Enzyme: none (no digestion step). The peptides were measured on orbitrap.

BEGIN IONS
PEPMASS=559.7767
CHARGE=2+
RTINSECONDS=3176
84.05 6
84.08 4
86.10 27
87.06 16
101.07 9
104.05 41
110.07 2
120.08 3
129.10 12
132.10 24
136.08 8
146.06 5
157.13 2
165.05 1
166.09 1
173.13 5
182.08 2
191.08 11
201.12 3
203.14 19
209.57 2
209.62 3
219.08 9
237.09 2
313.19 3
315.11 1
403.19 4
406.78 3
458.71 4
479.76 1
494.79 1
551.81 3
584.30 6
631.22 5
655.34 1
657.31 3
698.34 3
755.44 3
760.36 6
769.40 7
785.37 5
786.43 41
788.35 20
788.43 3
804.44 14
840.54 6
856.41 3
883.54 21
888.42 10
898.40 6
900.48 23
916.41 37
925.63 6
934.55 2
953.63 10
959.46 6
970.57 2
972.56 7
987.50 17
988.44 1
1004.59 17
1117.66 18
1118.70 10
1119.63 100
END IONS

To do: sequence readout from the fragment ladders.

The precursor m/z of 559.7767 at charge 2+ translates to a neutral mass of 1117.539 Da.

y series read C-terminus first; origin at water plus a proton (19.018):
y1 132.10: +113.08 = L/I
y2 203.14: +71.04 = A
y? 786.43: +583.29 = a gap that this step does not resolve
y? 900.48: +114.05 = N
y? 987.50: +87.02 = S
Remainder from the last y ion to MH+: 131.05 = M

b ladder from the N-terminus, baseline proton = 1.007:
b2 219.08: +218.07 = a mass that would fit A + M(+15.99), or M + S
b? 657.31: +438.23 = a gap that this step does not resolve
b? 788.35: +131.04 = M
b? 916.41: +128.06 = Q
(MH+ - H2O) less the final b ion: 184.13 = a mass that would fit A + L/I

Joining the ladders at b 657.31 and y 786.43: 324.19 = a gap that this step does not resolve

Result: MSN[324.19 Da]MQAL, incomplete where a mass is shown. I and L are not distinguished.

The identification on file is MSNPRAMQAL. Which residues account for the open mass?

324.19: PRA, 324.191 by calculation
The whole peptide comes to 1117.537 Da, against 1117.539 measured.

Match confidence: very strong
Peak assignments:
y(1)	132.10
y(2)	203.14
y(7)	786.43
y(8)	900.48
y(9)	987.50
b(2)	219.08
b(6)	657.31
b(7)	788.35
b(8)	916.41
b(8)^2+	458.71
y(3)-H2O	313.19
y(7)-NH3	769.40
b(3)-H2O	315.11
b(8)-H2O	898.40
a(2)	191.08
a(7)	760.36
a(8)	888.42
int PRAMQ	584.30
int PRAMQA	655.34
Q-NH3 immonium	84.05
L/I immonium	86.10
N immonium	87.06
Q immonium	101.07
M immonium	104.05